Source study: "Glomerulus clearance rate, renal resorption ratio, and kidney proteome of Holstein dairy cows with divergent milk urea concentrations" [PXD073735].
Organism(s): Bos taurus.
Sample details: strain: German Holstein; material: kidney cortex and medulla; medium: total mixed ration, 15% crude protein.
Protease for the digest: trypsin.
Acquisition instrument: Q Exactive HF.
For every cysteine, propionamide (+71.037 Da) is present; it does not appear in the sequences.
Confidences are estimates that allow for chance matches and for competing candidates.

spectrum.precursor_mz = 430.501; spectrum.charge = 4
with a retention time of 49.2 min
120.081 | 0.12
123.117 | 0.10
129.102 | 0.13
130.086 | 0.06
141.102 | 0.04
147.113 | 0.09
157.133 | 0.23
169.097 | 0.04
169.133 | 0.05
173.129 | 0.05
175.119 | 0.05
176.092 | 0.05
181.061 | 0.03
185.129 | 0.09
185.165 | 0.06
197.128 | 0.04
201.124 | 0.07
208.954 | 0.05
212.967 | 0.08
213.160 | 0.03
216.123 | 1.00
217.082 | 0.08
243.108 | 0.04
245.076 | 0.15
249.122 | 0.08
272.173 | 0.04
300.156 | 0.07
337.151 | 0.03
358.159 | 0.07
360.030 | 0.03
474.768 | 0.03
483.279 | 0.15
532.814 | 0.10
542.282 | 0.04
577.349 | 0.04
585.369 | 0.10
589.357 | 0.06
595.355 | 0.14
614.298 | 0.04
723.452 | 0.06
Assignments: y1 (147.113), y5 (595.355), y6 (723.452), y8^2 (483.279), y9^2 (532.814), y10^2 (589.357), b2 (185.129), b3 (300.156), b5 (542.282), y1-18 (129.102), y1-17 (130.086), y5-18 (577.349), y8-17^2 (474.768), a2 (157.133), int(LDE) (358.159)
Peptide call: ALDEILVNQKPTLHK - 99%
Chemical formula: C77H131N21O23 | Explained intensity: 36% | Cleavages seen: 8 of 14 | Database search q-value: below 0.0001 | Taxon: Bos taurus | Precursor neutral mass: 1717.975 Da